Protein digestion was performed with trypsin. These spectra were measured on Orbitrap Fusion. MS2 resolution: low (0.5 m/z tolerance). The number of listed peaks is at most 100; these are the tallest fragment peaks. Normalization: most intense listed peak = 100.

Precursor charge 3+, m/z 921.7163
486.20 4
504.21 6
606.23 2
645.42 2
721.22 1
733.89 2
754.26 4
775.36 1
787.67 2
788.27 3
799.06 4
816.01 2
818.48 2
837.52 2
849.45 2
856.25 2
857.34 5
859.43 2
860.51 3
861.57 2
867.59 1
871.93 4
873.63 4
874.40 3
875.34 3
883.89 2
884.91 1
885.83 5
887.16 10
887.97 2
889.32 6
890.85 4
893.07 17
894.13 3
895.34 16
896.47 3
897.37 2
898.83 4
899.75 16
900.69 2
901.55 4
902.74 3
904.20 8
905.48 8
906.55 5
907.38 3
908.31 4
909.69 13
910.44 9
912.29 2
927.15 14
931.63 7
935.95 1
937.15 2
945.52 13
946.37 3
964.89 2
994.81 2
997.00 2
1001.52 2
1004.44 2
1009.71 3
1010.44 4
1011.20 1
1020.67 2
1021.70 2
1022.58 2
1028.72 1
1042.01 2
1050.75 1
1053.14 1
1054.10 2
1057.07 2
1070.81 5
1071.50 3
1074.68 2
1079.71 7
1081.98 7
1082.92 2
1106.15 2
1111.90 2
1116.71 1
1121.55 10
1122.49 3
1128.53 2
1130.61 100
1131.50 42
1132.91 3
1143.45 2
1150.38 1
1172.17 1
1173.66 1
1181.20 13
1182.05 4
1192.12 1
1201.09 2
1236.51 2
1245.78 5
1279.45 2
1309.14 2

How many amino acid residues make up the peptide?
Its length is 27 residues.

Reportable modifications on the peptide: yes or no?
No modification to report.

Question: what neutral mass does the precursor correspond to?
Evaluating 3 × (m/z − 1.00728) gives 2762.127 Da.

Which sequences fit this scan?
1) SGEETPGSEAPGDKAAEEQGDDQDSEK	confident

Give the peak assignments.
909.69	y17++
1081.98	y21++
1130.61	y22++
1181.20	y23++
1245.78	y24++
504.21	b5+
871.93	b18++
1201.09	b24++
1309.14	b26++
1121.55	y22-H2O++
486.20	b5-H2O+
927.15	b19-H2O++
887.16	y26-H2O+++ or y26-NH3+++
893.07	y26+++ or y8+
945.52	y18++ or b10+

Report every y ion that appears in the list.
y17, y21, y22, y23 and y24.